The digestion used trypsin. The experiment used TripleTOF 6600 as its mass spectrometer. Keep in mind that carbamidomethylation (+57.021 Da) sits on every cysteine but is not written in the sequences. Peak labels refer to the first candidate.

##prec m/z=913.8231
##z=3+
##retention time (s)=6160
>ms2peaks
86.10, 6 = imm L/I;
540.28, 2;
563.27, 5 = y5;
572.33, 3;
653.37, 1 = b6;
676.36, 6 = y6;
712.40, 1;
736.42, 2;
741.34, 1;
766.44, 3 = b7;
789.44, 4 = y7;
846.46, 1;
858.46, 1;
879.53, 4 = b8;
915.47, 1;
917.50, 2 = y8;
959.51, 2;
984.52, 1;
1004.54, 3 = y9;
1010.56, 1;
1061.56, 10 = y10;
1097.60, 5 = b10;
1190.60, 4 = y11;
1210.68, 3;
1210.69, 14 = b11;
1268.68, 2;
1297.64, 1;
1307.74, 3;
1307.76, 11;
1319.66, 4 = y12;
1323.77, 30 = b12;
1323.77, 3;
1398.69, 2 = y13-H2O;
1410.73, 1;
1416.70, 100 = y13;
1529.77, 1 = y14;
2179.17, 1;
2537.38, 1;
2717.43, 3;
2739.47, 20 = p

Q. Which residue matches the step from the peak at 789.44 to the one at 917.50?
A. The peaks are 128.06 apart, matching glutamine (Q) with residue mass 128.06.

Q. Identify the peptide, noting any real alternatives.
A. LPEGQKLISMLIPEEGSQILTASER (prob. 99%)

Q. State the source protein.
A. DNA gyrase subunit A (gyrA, Q3K8T9), residues 727 to 751.